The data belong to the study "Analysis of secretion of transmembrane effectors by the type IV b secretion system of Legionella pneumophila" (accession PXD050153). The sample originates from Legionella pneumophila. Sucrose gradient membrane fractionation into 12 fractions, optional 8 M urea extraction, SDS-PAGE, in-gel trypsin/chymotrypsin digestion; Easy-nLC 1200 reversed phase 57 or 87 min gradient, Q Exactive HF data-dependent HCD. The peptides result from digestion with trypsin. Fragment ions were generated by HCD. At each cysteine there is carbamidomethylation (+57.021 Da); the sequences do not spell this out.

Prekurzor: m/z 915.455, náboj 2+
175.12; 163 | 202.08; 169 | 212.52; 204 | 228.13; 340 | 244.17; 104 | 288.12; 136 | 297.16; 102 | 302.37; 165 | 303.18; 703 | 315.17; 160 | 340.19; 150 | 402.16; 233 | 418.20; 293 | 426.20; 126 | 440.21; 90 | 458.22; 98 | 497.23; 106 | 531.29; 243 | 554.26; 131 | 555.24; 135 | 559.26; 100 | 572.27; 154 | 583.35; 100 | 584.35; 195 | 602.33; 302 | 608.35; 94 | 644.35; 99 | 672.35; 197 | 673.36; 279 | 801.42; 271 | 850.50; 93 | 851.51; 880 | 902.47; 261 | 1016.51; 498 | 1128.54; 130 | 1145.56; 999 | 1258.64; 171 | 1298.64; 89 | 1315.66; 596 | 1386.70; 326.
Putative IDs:
* INSEAGIENTQAALDGAR | secure
Modifications: none | Chemical formula: C74H124N24O30 | Calculated monoisotopic mass: 1828.8915 Da | Intensity explained: 74% | Bond coverage: 15 of 17 | Observed mass: 1828.895 Da | Cleavage: one end was not made by the enzyme | Order not fixed by the main ion series: I1-N2, G16-A17
Assigned peaks: 175.12 is y1, 303.18 is y3, 418.20 is y4, 531.29 is y5, 602.33 is y6, 673.36 is y7, 801.42 is y8, 902.47 is y9, 1016.51 is y10, 1145.56 is y11, 1258.64 is y12, 1315.66 is y13, 1386.70 is y14, 228.13 is b2, 315.17 is b3, 572.27 is b6, 1128.54 is y11-NH3, 1298.64 is y13-NH3, 297.16 is b3-H2O, 426.20 is b4-H2O, 497.23 is b5-H2O, 554.26 is b6-H2O, 555.24 is b6-NH3, 202.08 is internal-NS, 288.12 is internal-SEA, 402.16 is internal-NSEA, 458.22 is internal-IENT